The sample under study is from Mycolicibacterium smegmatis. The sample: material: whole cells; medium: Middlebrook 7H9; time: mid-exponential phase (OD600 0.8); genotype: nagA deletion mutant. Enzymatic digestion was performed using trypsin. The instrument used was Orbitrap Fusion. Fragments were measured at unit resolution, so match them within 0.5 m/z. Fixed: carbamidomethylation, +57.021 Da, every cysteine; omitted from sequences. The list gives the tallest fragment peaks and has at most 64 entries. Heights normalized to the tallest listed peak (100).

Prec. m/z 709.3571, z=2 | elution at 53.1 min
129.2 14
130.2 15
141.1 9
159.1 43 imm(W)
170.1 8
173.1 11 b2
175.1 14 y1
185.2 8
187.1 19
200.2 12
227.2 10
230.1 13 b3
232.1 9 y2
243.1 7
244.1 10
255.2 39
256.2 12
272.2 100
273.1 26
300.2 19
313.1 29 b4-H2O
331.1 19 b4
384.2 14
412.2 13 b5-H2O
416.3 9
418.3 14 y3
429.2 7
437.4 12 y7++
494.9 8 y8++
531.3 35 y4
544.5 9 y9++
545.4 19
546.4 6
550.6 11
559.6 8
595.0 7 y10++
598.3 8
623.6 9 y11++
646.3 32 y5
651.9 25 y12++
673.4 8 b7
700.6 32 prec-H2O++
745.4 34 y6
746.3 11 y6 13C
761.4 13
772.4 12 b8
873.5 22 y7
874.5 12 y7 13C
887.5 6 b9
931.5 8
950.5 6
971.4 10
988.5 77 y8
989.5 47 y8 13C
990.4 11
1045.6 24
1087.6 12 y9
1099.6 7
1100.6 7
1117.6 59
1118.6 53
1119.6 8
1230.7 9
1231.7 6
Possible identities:
#1 DGGTVDKVDIWGR (very strong)
Elemental formula: C61H96N18O21; Calculated monoisotopic mass: 1416.6997 Da; Mass error: -0.1 ppm; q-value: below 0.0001; Protein: Small ribosomal subunit protein bS6 (rpsF, A0R7F9); Protein positions: 27-39; Order not fixed by the main ion series: none